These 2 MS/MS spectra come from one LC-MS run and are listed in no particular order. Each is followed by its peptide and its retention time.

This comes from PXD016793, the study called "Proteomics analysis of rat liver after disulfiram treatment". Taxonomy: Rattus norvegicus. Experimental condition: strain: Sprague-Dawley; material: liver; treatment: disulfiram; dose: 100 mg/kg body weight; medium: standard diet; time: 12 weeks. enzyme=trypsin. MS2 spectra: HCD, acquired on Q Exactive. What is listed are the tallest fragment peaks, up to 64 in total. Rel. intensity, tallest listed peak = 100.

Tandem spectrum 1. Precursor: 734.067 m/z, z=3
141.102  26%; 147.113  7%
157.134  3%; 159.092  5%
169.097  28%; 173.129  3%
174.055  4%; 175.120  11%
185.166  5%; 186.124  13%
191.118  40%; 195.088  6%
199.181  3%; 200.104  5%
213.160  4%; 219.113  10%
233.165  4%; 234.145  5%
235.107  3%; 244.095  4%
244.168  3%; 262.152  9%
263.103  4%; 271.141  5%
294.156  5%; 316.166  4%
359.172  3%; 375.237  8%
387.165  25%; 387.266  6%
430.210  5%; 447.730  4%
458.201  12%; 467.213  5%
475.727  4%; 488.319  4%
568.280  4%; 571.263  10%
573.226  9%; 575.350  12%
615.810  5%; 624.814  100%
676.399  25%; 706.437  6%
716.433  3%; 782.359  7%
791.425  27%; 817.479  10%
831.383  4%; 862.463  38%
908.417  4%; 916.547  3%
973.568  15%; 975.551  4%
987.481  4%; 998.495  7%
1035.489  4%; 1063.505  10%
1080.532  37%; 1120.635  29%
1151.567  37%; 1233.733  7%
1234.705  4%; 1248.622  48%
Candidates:
1. HGVYNPNK[Carbamidomethyl]IFGVTTLDIVR (90%)
Annotation: y1 at 175.120, y6 at 716.433, y7 at 817.479, y8 at 916.547, y9 at 973.568, y10 at 1120.635, y11 at 1233.733, b2 at 195.088, b3 at 294.156, b5 at 571.263, b7 at 782.359, b8-NH3++ at 475.727
RT: 113.6 min

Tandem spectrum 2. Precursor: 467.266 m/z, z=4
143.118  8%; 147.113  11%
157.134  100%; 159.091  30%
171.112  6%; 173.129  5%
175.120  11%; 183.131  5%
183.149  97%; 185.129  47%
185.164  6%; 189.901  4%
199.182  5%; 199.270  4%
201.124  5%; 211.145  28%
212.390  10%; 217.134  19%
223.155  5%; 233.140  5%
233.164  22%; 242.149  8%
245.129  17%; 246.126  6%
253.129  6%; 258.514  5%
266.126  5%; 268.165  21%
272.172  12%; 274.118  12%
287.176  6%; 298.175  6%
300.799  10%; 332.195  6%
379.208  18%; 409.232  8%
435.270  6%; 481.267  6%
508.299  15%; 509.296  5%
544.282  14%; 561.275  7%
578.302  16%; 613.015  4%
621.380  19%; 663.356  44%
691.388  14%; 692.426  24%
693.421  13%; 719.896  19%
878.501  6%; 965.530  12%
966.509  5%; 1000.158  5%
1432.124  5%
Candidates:
1. LQHIQAPLSWALVRPH (99%)
Annotation: y2 at 253.129, y3 at 409.232, y4 at 508.299, y5 at 621.380, y6 at 692.426, y7 at 878.501, y8 at 965.530, b2 at 242.149, b3 at 379.208, b6 at 691.388, immonium W at 159.091
RT: 110.3 min